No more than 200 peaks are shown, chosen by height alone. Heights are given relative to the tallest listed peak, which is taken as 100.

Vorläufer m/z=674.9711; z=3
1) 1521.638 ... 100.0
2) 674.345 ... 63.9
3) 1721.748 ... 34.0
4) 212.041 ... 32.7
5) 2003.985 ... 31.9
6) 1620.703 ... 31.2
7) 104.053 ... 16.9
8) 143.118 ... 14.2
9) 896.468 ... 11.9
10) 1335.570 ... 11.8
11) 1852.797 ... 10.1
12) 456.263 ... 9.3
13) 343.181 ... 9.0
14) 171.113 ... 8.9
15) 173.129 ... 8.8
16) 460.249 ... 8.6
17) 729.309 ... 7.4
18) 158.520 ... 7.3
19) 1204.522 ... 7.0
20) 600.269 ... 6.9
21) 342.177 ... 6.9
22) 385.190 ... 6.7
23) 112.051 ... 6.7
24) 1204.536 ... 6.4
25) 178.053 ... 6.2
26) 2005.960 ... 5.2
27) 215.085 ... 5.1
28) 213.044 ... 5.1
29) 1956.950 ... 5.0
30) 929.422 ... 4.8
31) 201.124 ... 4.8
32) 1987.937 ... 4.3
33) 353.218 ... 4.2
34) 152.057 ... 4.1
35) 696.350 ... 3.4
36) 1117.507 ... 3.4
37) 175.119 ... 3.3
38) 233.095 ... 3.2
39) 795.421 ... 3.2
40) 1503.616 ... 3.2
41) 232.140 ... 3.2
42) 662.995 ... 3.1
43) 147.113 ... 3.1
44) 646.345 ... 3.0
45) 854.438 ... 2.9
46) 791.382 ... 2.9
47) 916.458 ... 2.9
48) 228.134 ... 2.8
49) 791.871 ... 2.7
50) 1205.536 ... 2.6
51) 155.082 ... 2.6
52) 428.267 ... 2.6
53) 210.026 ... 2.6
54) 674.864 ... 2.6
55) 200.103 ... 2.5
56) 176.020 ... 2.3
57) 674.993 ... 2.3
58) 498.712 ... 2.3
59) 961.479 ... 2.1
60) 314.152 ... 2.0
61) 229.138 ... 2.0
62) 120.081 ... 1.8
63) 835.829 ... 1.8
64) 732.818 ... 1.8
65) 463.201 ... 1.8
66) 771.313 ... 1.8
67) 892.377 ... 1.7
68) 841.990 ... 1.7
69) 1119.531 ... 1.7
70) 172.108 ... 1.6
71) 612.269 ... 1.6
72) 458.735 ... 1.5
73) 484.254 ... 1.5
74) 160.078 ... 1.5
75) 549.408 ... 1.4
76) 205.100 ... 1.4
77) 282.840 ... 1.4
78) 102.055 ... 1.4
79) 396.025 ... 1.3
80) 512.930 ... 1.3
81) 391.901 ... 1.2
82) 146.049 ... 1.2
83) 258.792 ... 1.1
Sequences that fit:
1. GLMTVGEMSSTSLEHC[+57.0215]QR 0.99
Mods: carbamidomethylation on C16
Elemental formula: C80H135N25O30S3
Theoretical neutral mass: 2021.8969 Da
Mass error: -2.7 ppm
Intensity explained: 49%
Cleavages seen: 13 of 17
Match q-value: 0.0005
Protein: Trehalose-6-phosphate hydrolase (treC, P28904)
Residues: 245-262
Neutral mass: 2021.891 Da
Peak assignments: 102.055: imm E, 104.053: imm M, 143.118: a(2), 171.113: b(2), 173.129: int(TV-CO), 175.119: y(1), 201.124: int(TV), 205.100: int(MT-CO), 215.085: int(MT-H2O), 233.095: int(MT), 385.190: b(4)-H2O, 463.201: y(3), 484.254: b(5)-H2O, 600.269: y(4), 729.309: y(5), 732.818: y(12)++, 929.422: y(7), 1117.507: y(9), 1204.536: y(10), 1205.536: y(10) M+1, 1335.570: y(11), 1503.616: y(13)-H2O, 1521.638: y(13), 1620.703: y(14), 1721.748: y(15), 1852.797: y(16)

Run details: Species: Escherichia coli. Experimental condition: strain: chi1488 (minicell-producing); material: minicells (cell poles); extract: anti-GFP pull-down of MS2-GFP-bound RNA, on-bead tryptic digest. The digestion used trypsin. Instrument for these spectra: Q Exactive Plus. Note that fragments of known charge are reported as if singly charged.